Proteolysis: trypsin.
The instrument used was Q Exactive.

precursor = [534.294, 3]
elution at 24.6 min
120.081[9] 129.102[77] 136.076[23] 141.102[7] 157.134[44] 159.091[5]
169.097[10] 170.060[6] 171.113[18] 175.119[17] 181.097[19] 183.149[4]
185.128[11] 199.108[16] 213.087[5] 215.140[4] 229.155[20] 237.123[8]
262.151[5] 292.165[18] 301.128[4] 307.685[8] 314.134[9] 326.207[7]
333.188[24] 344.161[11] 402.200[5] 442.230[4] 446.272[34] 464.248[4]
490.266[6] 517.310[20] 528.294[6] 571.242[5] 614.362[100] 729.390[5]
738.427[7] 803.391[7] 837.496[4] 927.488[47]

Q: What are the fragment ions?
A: 175.119 y1 | 262.151 y2 | 333.188 y3 | 446.272 y4 | 517.310 y5 | 614.362 y6 | 307.685 y6(2+) | 729.390 y7 | 927.488 y9 | 464.248 y9(2+) | 528.294 y10(2+) | 185.128 b2 | 157.134 a2 | 141.102 int. PA-CO | 169.097 int. PA | 171.113 int. PT-CO | 181.097 int. PT-H2O | 199.108 int. PT | 213.087 int. DP | 292.165 int. YK | 314.134 int. PTD | 442.230 int. KPTD | 490.266 int. PTYK | 136.076 immonium Y

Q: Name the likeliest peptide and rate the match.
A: ALPTYKPTDPAIASR (99%)

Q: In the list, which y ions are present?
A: y1, y2, y3, y4, y5, y6, y7, y9 and y10.

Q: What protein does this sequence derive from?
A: Transketolase (AA0117_g10741, A0A177DW17, Alternaria alternata), residues 345 to 359.

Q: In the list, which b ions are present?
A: b2.

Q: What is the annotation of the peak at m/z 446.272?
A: Identity of m/z 446.272: y4 - the last 4 residues (IASR), charge 1+.